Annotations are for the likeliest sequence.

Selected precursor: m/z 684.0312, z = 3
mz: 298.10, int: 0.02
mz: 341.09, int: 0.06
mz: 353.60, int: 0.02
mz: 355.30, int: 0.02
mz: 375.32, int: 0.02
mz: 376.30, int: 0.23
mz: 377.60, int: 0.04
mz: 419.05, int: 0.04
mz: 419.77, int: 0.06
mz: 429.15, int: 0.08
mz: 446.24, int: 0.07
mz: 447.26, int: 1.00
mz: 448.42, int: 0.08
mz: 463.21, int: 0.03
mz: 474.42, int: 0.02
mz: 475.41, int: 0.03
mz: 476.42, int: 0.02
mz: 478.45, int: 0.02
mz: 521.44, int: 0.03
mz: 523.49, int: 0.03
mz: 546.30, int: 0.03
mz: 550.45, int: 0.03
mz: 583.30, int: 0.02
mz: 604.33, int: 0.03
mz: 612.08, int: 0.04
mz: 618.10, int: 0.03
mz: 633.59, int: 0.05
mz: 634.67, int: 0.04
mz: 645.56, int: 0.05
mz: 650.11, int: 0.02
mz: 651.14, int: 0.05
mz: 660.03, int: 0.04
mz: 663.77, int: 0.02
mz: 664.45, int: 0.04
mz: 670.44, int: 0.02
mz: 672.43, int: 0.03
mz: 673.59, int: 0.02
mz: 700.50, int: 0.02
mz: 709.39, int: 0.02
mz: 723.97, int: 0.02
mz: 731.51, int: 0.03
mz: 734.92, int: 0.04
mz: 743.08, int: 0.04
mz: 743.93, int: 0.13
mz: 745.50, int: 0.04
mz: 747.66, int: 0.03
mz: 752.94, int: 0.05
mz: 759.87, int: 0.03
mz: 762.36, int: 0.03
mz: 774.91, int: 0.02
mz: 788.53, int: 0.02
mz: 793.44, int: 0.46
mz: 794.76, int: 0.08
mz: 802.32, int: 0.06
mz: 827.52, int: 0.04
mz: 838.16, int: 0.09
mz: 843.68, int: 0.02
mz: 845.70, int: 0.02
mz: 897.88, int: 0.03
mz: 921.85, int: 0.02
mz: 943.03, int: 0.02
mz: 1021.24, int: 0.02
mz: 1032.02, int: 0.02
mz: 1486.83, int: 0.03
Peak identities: 376.30: y1 +K(tmt), 447.26: y2 +A, 633.59: y4 +SV, 762.36: y5 +E, 731.51: b5, 709.39: b12²⁺, 752.94: b13²⁺ +S, 838.16: b15²⁺ +VA, 827.52: b6-H2O, 743.93: b13-H2O²⁺, 793.44: b14-H2O²⁺, 448.42: y2 iso1
Candidate sequences:
#1 (tmt)-ASITENGGAEEESVAK(tmt) - very strong, 99%
Share of listed intensity explained: 56% | Backbone bonds with an ion: 6 of 15 | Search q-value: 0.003

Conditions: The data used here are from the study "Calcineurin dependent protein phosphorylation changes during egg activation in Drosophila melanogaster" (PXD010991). Organism(s): Drosophila melanogaster. Recorded for this sample: material: mature oocytes and activated unfertilized eggs (mixed in TMT set); extract: global proteome (high-pH reversed-phase fractions combined); mixed conditions: control and calcineurin-perturbed germline, oocyte and activated egg. Digested with trypsin. The measurements were made on Orbitrap Fusion. Fragments were measured at unit resolution, so match them within 0.5 m/z.